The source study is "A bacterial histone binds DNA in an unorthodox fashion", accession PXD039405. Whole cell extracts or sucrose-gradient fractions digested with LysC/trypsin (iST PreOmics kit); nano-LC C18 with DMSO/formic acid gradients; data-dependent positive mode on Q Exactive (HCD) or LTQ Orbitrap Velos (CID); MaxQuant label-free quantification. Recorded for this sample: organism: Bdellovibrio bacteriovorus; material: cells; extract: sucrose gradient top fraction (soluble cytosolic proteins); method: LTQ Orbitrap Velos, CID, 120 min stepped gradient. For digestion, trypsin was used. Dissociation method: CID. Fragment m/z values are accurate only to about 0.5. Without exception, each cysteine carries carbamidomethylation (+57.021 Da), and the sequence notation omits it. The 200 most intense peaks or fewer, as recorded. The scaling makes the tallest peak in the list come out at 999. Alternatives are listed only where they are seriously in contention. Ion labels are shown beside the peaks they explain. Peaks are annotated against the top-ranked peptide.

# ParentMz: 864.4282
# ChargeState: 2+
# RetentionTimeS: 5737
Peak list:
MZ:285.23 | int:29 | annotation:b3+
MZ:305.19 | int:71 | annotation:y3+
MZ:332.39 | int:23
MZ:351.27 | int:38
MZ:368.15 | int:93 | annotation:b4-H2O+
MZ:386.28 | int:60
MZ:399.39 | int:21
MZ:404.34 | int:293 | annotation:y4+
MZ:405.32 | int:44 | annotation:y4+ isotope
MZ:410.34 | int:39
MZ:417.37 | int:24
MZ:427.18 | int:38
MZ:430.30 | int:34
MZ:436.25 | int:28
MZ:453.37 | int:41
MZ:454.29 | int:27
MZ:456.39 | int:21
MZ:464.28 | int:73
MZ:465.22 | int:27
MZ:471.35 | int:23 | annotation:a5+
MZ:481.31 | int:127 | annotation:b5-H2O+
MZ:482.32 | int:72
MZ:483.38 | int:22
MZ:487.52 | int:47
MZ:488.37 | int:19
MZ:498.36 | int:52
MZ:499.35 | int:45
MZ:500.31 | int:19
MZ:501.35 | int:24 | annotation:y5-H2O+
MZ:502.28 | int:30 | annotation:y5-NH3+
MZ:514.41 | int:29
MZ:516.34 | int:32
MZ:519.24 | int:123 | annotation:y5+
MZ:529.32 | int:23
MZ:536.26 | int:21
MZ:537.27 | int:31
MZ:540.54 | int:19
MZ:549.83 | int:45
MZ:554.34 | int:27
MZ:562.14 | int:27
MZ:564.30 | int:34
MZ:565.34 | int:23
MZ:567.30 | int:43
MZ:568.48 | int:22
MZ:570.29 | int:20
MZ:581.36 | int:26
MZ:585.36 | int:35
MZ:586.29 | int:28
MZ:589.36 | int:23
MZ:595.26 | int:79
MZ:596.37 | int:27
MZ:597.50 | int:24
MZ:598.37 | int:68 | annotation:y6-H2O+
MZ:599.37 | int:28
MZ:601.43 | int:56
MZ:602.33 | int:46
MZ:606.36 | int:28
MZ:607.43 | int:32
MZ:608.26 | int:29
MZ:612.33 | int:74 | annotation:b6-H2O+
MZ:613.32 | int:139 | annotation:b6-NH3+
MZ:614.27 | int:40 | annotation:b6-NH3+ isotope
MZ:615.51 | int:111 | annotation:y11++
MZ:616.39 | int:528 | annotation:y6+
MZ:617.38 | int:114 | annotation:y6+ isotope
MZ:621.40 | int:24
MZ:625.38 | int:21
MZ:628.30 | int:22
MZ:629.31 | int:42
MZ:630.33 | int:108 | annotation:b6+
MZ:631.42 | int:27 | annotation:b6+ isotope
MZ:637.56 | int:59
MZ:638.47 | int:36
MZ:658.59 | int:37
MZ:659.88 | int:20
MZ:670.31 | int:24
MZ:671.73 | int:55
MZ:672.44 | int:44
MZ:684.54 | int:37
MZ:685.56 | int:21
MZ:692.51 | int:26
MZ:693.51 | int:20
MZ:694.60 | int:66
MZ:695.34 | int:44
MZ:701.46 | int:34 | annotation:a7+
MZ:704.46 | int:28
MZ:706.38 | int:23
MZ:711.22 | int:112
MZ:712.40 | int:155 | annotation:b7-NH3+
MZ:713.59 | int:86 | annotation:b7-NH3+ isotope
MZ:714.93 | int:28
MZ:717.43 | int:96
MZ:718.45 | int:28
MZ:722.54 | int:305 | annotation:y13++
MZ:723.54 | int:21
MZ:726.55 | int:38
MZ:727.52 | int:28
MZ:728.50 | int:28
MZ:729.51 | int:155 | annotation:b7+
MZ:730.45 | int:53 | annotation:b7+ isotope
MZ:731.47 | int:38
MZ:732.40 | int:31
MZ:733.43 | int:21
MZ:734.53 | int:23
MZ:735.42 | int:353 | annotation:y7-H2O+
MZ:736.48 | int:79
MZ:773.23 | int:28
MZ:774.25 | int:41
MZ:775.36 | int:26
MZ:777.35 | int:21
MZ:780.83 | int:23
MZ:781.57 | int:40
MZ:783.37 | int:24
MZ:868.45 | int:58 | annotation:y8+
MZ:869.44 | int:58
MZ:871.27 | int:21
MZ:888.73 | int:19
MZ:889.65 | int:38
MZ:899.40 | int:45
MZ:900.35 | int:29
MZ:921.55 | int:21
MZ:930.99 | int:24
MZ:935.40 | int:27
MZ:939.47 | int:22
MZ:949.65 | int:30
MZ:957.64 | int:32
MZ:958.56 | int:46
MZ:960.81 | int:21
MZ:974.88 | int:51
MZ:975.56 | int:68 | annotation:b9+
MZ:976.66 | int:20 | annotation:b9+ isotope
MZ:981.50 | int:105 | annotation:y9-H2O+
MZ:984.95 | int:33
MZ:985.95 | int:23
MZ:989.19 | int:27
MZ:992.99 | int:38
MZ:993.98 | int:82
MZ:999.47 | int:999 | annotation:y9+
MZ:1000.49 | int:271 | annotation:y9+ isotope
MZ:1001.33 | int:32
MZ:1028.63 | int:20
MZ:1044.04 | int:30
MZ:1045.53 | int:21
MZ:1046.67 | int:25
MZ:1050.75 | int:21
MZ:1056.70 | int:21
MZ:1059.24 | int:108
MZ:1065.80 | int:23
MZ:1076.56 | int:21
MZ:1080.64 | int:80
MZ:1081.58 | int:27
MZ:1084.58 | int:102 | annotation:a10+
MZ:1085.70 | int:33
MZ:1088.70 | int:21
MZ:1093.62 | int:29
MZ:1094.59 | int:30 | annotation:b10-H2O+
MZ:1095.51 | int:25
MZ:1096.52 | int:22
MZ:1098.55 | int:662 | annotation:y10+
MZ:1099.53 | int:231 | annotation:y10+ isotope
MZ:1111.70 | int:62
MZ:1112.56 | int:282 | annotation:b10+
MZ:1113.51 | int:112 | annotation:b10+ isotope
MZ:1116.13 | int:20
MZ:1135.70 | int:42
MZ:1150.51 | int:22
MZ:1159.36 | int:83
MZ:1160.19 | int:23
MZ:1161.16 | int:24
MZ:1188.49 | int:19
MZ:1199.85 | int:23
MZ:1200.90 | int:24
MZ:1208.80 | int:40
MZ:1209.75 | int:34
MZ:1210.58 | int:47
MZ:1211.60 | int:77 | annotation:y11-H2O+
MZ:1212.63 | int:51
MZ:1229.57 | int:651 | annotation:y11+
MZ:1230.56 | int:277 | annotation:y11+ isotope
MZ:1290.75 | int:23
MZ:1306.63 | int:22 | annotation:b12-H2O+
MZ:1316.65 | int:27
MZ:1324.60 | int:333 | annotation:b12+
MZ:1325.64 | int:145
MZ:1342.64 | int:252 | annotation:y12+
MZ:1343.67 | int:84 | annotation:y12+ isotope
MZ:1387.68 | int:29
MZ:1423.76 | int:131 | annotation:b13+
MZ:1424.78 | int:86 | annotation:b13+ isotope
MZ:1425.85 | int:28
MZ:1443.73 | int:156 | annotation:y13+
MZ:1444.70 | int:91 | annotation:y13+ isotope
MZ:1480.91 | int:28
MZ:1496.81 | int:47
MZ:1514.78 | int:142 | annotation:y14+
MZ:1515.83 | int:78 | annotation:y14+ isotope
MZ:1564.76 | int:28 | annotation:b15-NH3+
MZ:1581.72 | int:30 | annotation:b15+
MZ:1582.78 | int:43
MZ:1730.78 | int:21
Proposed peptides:
1) NVATLMVMDHPDVGTK [99%]
PTMs: none; Monoisotopic mass: 1726.8382 Da; Bond coverage: 13 of 15; Protein match: Mannose-1-phosphate guanyltransferase (Bd0153, Q6MRD5); Residues: 132-147